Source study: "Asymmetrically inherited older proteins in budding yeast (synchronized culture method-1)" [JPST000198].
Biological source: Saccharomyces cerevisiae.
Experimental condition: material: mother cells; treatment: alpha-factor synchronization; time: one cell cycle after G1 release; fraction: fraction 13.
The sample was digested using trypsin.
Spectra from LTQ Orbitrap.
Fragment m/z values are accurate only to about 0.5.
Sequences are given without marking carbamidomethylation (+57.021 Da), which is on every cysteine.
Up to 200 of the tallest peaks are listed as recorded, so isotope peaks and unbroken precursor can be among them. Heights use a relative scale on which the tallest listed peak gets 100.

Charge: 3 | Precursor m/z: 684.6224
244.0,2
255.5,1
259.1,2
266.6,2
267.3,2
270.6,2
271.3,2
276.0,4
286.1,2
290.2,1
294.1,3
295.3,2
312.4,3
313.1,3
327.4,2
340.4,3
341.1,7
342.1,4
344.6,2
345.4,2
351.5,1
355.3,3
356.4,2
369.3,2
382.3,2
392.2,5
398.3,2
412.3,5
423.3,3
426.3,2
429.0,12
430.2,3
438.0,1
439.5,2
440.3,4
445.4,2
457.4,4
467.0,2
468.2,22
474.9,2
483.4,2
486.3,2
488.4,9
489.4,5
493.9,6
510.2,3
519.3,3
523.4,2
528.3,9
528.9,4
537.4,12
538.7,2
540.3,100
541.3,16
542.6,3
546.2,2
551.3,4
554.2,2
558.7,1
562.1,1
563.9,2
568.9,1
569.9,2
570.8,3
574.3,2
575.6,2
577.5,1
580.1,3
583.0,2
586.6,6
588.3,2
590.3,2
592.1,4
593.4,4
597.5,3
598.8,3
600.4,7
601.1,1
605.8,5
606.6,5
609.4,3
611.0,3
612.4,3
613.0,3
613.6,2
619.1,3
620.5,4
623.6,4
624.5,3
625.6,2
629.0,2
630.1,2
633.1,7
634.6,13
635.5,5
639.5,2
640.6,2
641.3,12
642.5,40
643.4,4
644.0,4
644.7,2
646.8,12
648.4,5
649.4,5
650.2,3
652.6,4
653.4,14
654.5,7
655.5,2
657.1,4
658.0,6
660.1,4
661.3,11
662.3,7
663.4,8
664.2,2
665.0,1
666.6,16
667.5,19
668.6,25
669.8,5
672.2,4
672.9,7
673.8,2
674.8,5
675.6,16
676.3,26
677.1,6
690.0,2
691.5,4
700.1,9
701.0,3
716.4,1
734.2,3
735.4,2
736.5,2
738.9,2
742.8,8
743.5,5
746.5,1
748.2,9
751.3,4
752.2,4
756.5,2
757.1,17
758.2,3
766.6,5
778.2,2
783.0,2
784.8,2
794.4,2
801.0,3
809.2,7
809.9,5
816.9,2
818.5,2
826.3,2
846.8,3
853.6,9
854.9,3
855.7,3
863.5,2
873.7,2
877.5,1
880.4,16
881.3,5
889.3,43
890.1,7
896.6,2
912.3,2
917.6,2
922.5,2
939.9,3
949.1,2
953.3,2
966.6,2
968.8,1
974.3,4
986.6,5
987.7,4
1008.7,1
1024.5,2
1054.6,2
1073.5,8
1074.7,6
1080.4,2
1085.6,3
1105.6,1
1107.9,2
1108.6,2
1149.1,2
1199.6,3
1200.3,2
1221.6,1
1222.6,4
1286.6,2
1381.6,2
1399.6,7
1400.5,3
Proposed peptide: DCCDYQHGYSIIPMHR
Conf.: high, 99%
Other contenders: nothing close
Elemental formula: C86H126N26O27S3
Intensity explained: 28%
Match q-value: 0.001
Protein: Protein NRD1 (NRD1, P53617)
Location: 414-429
Species: Saccharomyces cerevisiae
Precursor neutral mass: 2050.845 Da
Interpreted peaks: 540.3 -> y4, 889.3 -> y14(2+), 757.1 -> b12(2+), 541.3 -> y4 13C, 880.4 -> y14-H2O(2+) or y14-NH3(2+), 653.4 -> y5, 537.4 -> y9(2+), 661.3 -> y11-H2O(2+) or y11-NH3(2+), 528.3 -> y9-H2O(2+), 700.1 -> b11(2+), 853.6 -> y7, 1399.6 -> b11, 654.5 -> y5 13C, 766.6 -> y6, 551.3 -> b4, 1199.6 -> b9, 312.4 -> y2, 1400.5 -> b11 13C